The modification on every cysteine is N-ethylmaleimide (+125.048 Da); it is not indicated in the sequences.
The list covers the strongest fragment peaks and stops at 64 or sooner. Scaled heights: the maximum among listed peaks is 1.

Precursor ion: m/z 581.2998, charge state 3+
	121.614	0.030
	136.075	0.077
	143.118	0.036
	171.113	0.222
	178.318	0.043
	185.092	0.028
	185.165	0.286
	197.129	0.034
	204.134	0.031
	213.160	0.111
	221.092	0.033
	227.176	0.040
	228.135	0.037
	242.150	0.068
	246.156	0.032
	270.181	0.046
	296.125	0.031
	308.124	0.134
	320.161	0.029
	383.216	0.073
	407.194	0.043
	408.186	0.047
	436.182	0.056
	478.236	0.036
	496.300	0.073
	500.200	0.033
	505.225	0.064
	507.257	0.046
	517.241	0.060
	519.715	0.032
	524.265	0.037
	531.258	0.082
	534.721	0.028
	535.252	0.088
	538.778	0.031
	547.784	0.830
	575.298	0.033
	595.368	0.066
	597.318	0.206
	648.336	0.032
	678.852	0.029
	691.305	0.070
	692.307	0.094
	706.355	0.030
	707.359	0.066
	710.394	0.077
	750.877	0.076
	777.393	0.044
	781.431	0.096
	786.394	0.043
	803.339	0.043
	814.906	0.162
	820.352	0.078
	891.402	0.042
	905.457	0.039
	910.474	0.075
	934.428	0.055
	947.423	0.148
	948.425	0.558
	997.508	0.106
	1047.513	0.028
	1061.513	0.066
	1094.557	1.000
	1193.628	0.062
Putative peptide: IGASGYVPSEADVLHAR
Chance of being right: 99%
Formula: C76H120N22O25; Calculated monoisotopic mass: 1740.8795 Da; Bonds covered: 15 of 16; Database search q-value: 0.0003; Taxon: Rhodotorula toruloides; Neutral mass: 1740.878 Da
Peak identities: 246.156 (y2) | 383.216 (y3) | 496.300 (y4) | 595.368 (y5) | 710.394 (y6) | 781.431 (y7) | 910.474 (y8) | 997.508 (y9) | 1094.557 (y10) | 547.784 (y10++) | 1193.628 (y11) | 597.318 (y11++) | 678.852 (y12++) | 707.359 (y13++) | 750.877 (y14++) | 786.394 (y15++) | 814.906 (y16++) | 171.113 (b2) | 242.150 (b3) | 648.336 (b7) | 538.778 (y10-H2O++) | 777.393 (y15-H2O++) | 531.258 (b6-H2O) | 143.118 (a2) | 575.298 (p-H2O+++) | 185.092 (int(PS)) | 185.165 (int(VL-CO)) | 197.129 (int(VP)) | 213.160 (int(VL)) | 221.092 (int(GY)) | 308.124 (int(SGY)) | 320.161 (int(GYV)) | 407.194 (int(SGYV)) | 500.200 (int(PSEAD)) | 136.075 (Imm-Y)

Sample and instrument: Species listed for the study: Yarrowia lipolytica and Rhodotorula toruloides. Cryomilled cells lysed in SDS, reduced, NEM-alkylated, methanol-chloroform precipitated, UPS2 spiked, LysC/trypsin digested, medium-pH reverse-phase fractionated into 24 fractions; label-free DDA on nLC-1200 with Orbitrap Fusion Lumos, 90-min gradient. Conditions of this sample: strain: IFO0880; material: cells; method: label-free data-dependent acquisition, Orbitrap Fusion Lumos. The protease used was trypsin. Note that fragmentation was by HCD.